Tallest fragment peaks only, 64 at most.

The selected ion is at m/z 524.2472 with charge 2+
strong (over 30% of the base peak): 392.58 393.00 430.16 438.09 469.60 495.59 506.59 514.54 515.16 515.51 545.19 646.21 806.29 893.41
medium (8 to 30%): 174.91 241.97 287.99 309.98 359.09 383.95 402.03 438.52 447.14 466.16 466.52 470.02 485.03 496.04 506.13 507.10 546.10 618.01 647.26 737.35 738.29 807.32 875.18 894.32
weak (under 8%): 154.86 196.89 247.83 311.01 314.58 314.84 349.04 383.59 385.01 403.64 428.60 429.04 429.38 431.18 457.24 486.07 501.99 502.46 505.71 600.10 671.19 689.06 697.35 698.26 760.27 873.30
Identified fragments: {"154.86": "b2", "174.91": "y1", "241.97": "b3", "287.99": "y2", "359.09": "y3", "383.95": "b4-H2O", "402.03": "b4", "403.64": "y7++", "430.16": "y4", "431.18": "y4 isotope", "447.14": "y8++", "485.03": "b5-H2O", "495.59": "y9++", "515.16": "prec-H2O++", "545.19": "y5", "546.10": "y5 isotope", "600.10": "b6-H2O", "618.01": "b6", "646.21": "y6", "647.26": "y6 isotope", "671.19": "b7-H2O", "689.06": "b7", "760.27": "b8", "806.29": "y7", "807.32": "y7 isotope", "873.30": "b9", "893.41": "y8", "894.32": "y8 isotope"}
Proposed peptides:
* GPSC(cam)TDAALR, probability 99%
Theoretical neutral mass: 1046.4815 Da
Mass error: -1.6 ppm
Backbone bonds with an ion: 9 of 9
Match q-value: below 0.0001
Stretches of unproven order: none

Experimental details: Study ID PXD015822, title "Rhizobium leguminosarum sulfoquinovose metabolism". The sample derives from Rhizobium cf. leguminosarum. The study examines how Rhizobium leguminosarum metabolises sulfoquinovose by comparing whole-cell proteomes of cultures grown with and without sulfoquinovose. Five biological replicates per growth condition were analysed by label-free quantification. Sample conditions: material: whole cell lysate; treatment: sulfoquinovose. Digested with trypsin. Instrument = LTQ Orbitrap Elite; fragmentation = CID. Low-resolution MS/MS; allow 0.5 m/z on fragment masses.